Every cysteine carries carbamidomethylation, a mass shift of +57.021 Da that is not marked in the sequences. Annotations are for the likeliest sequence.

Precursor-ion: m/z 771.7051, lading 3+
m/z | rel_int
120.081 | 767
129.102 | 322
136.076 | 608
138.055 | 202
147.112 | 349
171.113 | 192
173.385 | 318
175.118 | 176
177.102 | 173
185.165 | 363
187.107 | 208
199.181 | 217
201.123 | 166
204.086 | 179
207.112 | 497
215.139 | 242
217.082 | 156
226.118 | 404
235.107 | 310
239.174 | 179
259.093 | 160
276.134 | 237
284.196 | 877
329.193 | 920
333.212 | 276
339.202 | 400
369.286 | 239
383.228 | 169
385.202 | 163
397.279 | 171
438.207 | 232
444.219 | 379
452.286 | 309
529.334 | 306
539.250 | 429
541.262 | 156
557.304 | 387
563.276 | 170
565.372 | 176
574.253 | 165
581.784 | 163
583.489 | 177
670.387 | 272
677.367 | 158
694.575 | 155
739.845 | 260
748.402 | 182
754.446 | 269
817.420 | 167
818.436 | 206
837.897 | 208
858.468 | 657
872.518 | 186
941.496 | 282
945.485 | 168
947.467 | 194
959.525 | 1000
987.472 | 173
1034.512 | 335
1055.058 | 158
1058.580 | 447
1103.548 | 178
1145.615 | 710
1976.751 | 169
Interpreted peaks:
175.118,y1 +R
329.193,y3 +GP
444.219,y4 +D
557.304,y5 +L
670.387,y6 +L
817.420,y7 +M(ox)
945.485,y8 +Q
1103.548,y10 +GT
276.134,b3 +AGF
438.207,b8++
739.845,b14-H2O++
120.081,imm. F
136.076,imm. Y
Suggested sequence: AGFM(ox)TTIHAYTGTQM(ox)LLDGPR
Chance of being right: 0.99
Elemental formula: C100H157N27O32S2
Precursor mass error: +0.2 ppm
Measured neutral mass: 2312.093 Da

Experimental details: The protease here was trypsin. The fragmentation method was HCD, and the measurements were made on Orbitrap Fusion.